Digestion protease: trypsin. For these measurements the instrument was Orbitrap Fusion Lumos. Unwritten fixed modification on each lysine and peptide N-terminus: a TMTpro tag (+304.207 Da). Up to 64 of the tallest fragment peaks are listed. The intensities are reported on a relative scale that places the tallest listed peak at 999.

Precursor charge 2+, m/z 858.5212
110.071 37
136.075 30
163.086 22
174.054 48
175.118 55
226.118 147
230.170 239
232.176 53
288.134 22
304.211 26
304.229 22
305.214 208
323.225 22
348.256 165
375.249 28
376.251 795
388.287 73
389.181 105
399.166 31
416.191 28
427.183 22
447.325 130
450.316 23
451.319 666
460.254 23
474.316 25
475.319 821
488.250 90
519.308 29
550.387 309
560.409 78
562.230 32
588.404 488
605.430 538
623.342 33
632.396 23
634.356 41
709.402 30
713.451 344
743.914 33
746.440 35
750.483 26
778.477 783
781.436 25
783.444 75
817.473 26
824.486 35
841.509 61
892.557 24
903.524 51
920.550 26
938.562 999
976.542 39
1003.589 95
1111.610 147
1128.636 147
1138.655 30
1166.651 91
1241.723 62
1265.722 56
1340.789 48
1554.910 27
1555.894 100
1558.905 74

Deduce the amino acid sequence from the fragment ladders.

The uncharged mass of the precursor at m/z 858.5212 (2+) is 1715.028 Da.

The y ions, taken from the C-terminus, build up from water plus a proton (19.018):
y1 451.319: +432.301 = K(+304.21)
y2 550.387: +99.068 = V
y3 713.451: +163.064 = Y
y4 841.509: +128.058 = Q
y5 938.562: +97.053 = P
y6 1128.636: +190.074 = W(+3.99)
y7 1241.723: +113.087 = L/I
y8 1340.789: +99.066 = V
Step from the last y ion to MH+: 375.25 = A with the terminal +304.21

b ions: N-terminus first, starting mass one proton (1.007):
b1 376.251: +375.244 = A with the terminal +304.21
b2 475.319: +99.068 = V
b3 588.404: +113.085 = L/I
b4 778.477: +190.073 = W(+3.99)
b6 1003.589: +225.112 = a gap that may be P + Q (this step gives no order)
b7 1166.651: +163.062 = Y
b8 1265.722: +99.071 = V
From the end of the b ladder to the whole peptide (MH+, less water): 432.30 = K(+304.21)

Record: peptide AVIW[+3.9949]PQYVK, matched; mass 1715.027 Da, calculated. These steps cannot tell L from I.

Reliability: 0.90
Peak labels: 136.075 imm. Y, 226.118 internal-PQ, 288.134 internal-W[+3.9949]P, 305.214 whole tag, 348.256 a1, 376.251 b1, 389.181 internal-PQY, 416.191 internal-W[+3.9949]PQ, 447.325 a2, 451.319 y1, 475.319 b2, 488.250 internal-PQYV, 550.387 y2, 560.409 a3, 588.404 b3, 713.451 y3, 750.483 a4, 778.477 b4, 824.486 y4-17, 841.509 y4, 938.562 y5, 1003.589 b6, 1111.610 y6-17, 1128.636 y6, 1138.655 a7, 1166.651 b7, 1241.723 y7, 1265.722 b8, 1340.789 y8